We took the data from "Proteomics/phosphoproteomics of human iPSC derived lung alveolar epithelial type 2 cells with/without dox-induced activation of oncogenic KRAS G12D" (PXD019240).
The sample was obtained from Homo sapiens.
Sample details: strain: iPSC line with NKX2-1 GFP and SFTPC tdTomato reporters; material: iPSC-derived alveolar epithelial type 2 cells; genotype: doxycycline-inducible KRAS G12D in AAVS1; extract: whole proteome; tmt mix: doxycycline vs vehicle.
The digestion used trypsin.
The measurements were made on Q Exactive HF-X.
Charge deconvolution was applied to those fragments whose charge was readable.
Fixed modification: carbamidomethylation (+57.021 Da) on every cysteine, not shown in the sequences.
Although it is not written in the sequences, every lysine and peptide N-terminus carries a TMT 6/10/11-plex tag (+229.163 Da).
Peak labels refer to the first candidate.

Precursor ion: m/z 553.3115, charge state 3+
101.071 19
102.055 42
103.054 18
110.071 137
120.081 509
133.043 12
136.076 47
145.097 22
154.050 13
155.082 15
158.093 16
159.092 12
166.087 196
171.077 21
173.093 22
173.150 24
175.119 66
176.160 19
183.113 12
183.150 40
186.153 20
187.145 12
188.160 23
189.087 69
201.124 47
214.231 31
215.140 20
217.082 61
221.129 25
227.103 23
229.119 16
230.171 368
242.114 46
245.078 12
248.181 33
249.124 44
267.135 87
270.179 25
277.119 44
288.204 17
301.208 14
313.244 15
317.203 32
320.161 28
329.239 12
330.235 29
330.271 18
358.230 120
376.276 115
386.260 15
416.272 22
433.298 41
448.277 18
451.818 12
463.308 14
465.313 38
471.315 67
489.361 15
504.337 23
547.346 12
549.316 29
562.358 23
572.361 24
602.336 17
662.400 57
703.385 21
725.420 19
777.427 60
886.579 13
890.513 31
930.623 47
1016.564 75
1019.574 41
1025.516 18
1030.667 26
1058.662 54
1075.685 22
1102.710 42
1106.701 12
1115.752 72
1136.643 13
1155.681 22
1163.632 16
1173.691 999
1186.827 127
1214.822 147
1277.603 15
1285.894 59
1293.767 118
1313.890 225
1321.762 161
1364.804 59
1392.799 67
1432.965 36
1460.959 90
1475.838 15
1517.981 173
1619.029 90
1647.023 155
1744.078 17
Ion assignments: 101.071 Imm-Q | 102.055 Imm-E | 120.081 Imm-F | 166.087 y1 | 230.171 intact tag | 249.124 y2-H2O | 267.135 y2 | 320.161 y3-H2O | 330.235 a1 | 358.230 b1 | 465.313 b4²⁺ | 471.315 b2 | 572.361 b3 | 602.336 internal-KED | 703.385 internal-TKED | 1030.667 a5 | 1058.662 b5 | 1155.681 b6-H2O | 1173.691 b6
ID: QITKEDFATF
Assignment confidence: 99%
Modifications: only the fixed ones
Calculated mass: 1656.9129 Da
Bonds covered: 8 of 9
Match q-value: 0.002
Taxon: Homo sapiens
Termini: one end was not made by the enzyme
Order not fixed by the main ion series: F7-A8